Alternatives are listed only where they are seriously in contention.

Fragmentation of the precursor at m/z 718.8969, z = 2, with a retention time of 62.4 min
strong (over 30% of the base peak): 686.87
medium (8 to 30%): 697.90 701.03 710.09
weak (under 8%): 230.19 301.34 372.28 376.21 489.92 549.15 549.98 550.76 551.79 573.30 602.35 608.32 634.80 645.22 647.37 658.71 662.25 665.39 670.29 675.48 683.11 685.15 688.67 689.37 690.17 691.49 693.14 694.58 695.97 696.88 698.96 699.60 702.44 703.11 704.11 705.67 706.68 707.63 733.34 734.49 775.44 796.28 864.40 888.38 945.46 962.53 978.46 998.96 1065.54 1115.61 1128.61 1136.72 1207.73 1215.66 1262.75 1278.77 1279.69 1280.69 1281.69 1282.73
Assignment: [+229.1629]-AASNMALGK[+42.0106]FR [very strong, 99%]
Elemental formula: C60[13C]4H106N17[15N]O17S; Calculated mass: 1435.7809 Da; Bond coverage: 9 of 10; Protein match: Serine/threonine-protein phosphatase 5 (PPP5C, P53041); Residues: 103-113; Neutral mass: 1435.779 Da; Order not shown by the fragments: G8-K9
Identified fragments: 301.34 is b1; 372.28 is b2; 573.30 is b4; 662.25 is y5; 710.09 is precursor-18(2+); 733.34 is y6; 775.44 is b6; 888.38 is b7; 978.46 is y8; 1065.54 is y9; 1115.61 is b9; 1136.72 is y10; 1262.75 is b10

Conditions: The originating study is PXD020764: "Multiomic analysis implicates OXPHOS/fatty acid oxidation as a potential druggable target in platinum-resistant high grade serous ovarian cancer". Organism of origin: Homo sapiens. Conditions of this sample: material: cells; health: high grade serous ovarian cancer; extract: acetyl-lysine peptide enrichment (acetylome); multiplexed conditions: cell line pairs (platinum-sensitive and resistant), carboplatin 8 h, 24 h or vehicle, plus bridge channel. Protease used: trypsin. Fragmentation: CID; instrument: Orbitrap Fusion. Fragment masses are of low resolution, good to about 0.5 m/z.